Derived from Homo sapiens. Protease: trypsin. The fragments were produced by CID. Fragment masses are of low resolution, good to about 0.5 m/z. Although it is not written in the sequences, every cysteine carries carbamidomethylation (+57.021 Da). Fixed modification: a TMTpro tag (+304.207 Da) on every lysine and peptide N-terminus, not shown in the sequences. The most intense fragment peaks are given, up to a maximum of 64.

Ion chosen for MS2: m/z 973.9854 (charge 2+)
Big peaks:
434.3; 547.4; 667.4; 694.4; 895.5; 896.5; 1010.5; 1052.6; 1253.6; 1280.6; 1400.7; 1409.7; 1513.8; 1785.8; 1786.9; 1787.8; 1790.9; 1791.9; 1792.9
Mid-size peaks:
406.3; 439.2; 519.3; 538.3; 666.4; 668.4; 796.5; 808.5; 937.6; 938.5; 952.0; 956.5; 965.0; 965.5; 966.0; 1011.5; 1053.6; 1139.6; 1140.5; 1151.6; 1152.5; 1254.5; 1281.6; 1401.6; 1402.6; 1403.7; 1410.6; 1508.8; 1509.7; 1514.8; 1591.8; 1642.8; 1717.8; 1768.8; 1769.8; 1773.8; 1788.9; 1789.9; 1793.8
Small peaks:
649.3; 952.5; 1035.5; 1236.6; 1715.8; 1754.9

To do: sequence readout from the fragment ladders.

Precursor (2+) at m/z 973.9854: neutral mass 1945.956 Da.

Beginning at water plus a proton (19.018), read the y ions from the C-terminus:
y(n) 439.2: +420.2 = a gap, not read here
y(n) 538.3: +99.1 = V
y(n) 667.4: +129.1 = E
y(n) 796.5: +129.1 = E
y(n) 895.5: +99.0 = V
y(n) 1010.5: +115.0 = D
y(n) 1139.6: +129.1 = E
y(n) 1253.6: +114.0 = N
y(n) 1400.7: +147.1 = F
y(n) 1513.8: +113.1 = L/I
From the last y ion up to MH+: 433.2 = E with the terminal +304.21

b ladder as read from the N-terminus, with a proton (1.007) as the base:
b1 434.3: +433.3 = E with the terminal +304.21
b2 547.4: +113.1 = L/I
b3 694.4: +147.0 = F
b4 808.5: +114.1 = N
b5 937.6: +129.1 = E
b6 1052.6: +115.0 = D
b7 1151.6: +99.0 = V
b8 1280.6: +129.0 = E
b9 1409.7: +129.1 = E
b10 1508.8: +99.1 = V
The whole peptide (MH+ - H2O) lies 420.2 above the last b ion, matching a gap, not read here

These singly charged ions give only part of the sequence: ELFNEDVEEV[420.2]. I and L are not distinguished.

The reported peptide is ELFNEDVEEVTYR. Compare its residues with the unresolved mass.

420.2 Da is TYR, whose residues add up to 420.212.
Total: 1945.959 Da calculated, 1945.956 Da from the precursor.

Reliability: 0.99
Labelled peaks: 439.2 y3, 538.3 y4, 667.4 y5, 796.5 y6, 895.5 y7, 1010.5 y8, 1139.6 y9, 1253.6 y10, 1400.7 y11, 1513.8 y12, 434.3 b1, 547.4 b2, 694.4 b3, 808.5 b4, 937.6 b5, 1052.6 b6, 1151.6 b7, 1280.6 b8, 1409.7 b9, 1508.8 b10, 649.3 y5-18, 1236.6 y10-17, 1035.5 b6-17, 1591.8 b11-18, 1754.9 b12-18, 406.3 a1, 519.3 a2, 666.4 a3, 965.0 precursor-18^2, 668.4 y5+i, 896.5 y7+i, 938.5 b5+i, 1011.5 y8+i, 1053.6 b6+i, 1140.5 y9+i, 1152.5 b7+i, 1254.5 y10+i, 1281.6 b8+i, 1401.6 y11+i, 1410.6 b9+i, 1509.7 b10+i, 1514.8 y12+i